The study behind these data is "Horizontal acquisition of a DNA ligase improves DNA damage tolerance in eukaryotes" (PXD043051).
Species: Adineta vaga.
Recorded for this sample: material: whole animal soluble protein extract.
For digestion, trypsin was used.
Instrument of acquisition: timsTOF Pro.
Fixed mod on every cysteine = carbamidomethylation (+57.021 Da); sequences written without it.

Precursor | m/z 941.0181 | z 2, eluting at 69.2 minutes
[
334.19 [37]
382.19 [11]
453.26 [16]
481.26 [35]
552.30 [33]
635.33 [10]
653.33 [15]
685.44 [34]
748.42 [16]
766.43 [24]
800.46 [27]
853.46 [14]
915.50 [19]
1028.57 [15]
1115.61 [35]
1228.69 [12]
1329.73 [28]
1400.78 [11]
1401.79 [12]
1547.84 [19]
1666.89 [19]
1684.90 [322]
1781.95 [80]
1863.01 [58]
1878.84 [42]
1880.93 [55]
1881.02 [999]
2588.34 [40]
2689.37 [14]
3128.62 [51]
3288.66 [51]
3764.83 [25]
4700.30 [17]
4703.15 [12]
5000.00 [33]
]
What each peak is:
685.44	y6
800.46	y7 +D
915.50	y8 +D
1028.57	y9 +I
1115.61	y10 +S
1228.69	y11 +L
1329.73	y12 +T
1400.78	y13 +A
1547.84	y14 +F
1684.90	y15 +H
1781.95	y16 +P
334.19	b3 +VPH
481.26	b4 +F
552.30	b5 +A
766.43	b7 +TL
853.46	b8 +S
1666.89	y15-H2O
635.33	b6-H2O
748.42	b7-H2O
453.26	a4
1881.02	parent
382.19	int(PHF)
1401.79	y13 iso1
Likeliest peptide: VPHFATLSIDDQVALVR (confidence 0.99)
Theoretical neutral mass: 1880.0156 Da
Mass error: +3.2 ppm
Share of listed intensity explained: 82%